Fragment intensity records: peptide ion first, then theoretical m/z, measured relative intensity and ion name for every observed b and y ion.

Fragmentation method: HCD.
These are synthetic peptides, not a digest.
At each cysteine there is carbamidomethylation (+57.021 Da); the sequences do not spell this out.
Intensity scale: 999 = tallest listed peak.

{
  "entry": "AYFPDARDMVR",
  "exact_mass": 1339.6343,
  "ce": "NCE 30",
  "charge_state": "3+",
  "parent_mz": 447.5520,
  "peak_list": [[175.1190, 120, "y1"], [235.1077, 160, "b2"], [374.2001, 819, "y6++"], [405.2278, 90, "y3"], [431.7136, 90, "y7++"], [480.2400, 609, "y8++"], [520.2548, 30, "y4"], [553.7742, 999, "y9++"], [635.3058, 150, "y10++"]]
}

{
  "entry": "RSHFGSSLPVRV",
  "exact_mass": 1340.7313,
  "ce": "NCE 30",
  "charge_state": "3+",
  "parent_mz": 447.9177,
  "peak_list": [[118.0863, 90, "y1"], [191.1033, 90, "b3++"], [235.6579, 220, "y4++"], [244.1404, 30, "b2"], [264.6375, 120, "b4++"], [292.2000, 30, "y5++"], [293.1483, 270, "b5++"], [336.6642, 150, "b6++"], [373.2558, 70, "y3"], [380.1803, 170, "b7++"], [381.1993, 599, "b3"], [436.7223, 50, "b8++"], [470.3085, 999, "y4"], [583.3926, 110, "y5"], [585.2892, 80, "b5"], [670.4246, 150, "y6"], [672.3212, 50, "b6"], [757.4567, 130, "y7"], [759.3533, 140, "b7"], [814.4781, 230, "y8"], [961.5466, 30, "y9"]]
}

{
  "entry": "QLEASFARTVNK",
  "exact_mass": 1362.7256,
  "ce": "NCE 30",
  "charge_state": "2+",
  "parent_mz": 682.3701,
  "peak_list": [[147.1128, 220, "y1"], [242.1499, 370, "b2"], [261.1557, 400, "y2"], [360.2242, 40, "y3"], [371.1925, 260, "b3"], [418.2429, 20, "y7++"], [442.2296, 60, "b4"], [461.2718, 70, "y4"], [461.7589, 80, "y8++"], [497.2774, 150, "y9++"], [561.7988, 200, "y10++"], [609.3173, 230, "b11++"], [617.3729, 130, "y5"], [618.3408, 160, "y11++"], [688.4100, 230, "y6"], [835.4785, 350, "y7"], [903.4683, 20, "b8"], [922.5105, 609, "y8"], [993.5476, 679, "y9"], [1004.5160, 30, "b9"], [1103.5844, 180, "b10"], [1122.5902, 999, "y10"], [1217.6273, 110, "b11"], [1235.6743, 100, "y11"]]
}

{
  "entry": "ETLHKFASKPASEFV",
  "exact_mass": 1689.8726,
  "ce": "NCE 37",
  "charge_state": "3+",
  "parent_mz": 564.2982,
  "peak_list": [[118.0863, 999, "y1"], [231.0975, 90, "b2"], [265.1547, 579, "y2"], [468.2453, 30, "y9++"], [481.2405, 220, "b4"], [521.7877, 60, "b9++"], [605.8326, 40, "b11++"], [609.3355, 200, "b5"], [649.3486, 120, "b12++"], [713.8699, 120, "b13++"], [756.4039, 140, "b6"], [827.4410, 130, "b7"], [914.4730, 100, "b8"], [1042.5680, 100, "b9"]]
}

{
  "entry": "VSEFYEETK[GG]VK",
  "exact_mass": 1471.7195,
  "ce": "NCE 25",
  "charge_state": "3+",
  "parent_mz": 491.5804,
  "peak_list": [[147.1128, 360, "y1"], [187.1077, 360, "b2"], [246.1812, 380, "y2"], [295.1870, 120, "y4++"], [316.1503, 150, "b3"], [424.2296, 90, "y6++"], [463.2187, 370, "b4"], [488.3191, 440, "y3"], [505.7613, 190, "y7++"], [579.2955, 390, "y8++"], [589.3668, 999, "y4"], [626.2820, 240, "b5"], [643.8168, 120, "y9++"], [687.3328, 579, "y10++"], [718.4094, 959, "y5"], [847.4520, 809, "y6"], [1010.5153, 450, "y7"], [1157.5837, 200, "y8"]]
}

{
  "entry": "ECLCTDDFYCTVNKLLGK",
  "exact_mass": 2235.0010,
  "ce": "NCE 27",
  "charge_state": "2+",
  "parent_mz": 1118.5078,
  "peak_list": [[147.1128, 150, "y1"], [204.1343, 999, "y2"], [290.0805, 739, "b2"], [317.2183, 949, "y3"], [403.1646, 430, "b3"], [430.3024, 699, "y4"], [558.3973, 310, "y5"], [563.1953, 290, "b4"], [664.2429, 60, "b5"], [672.4403, 669, "y6"], [771.5087, 180, "y7"], [779.2698, 160, "b6"], [837.4138, 140, "y14++"], [872.5564, 480, "y8"], [894.2968, 330, "b7"], [917.4291, 779, "y15++"], [960.4023, 90, "b15++"], [973.9712, 799, "y16++"], [1016.9443, 130, "b16++"], [1032.5870, 699, "y9"], [1041.3652, 230, "b8"], [1053.9865, 300, "y17++"], [1195.6504, 809, "y10"], [1204.4286, 190, "b9"], [1342.7188, 619, "y11"], [1364.4592, 70, "b10"], [1457.7457, 649, "y12"], [1564.5753, 80, "b12"], [1572.7727, 539, "y13"], [1673.8203, 549, "y14"], [1833.8510, 250, "y15"], [1919.7972, 120, "b15"], [1946.9351, 100, "y16"]]
}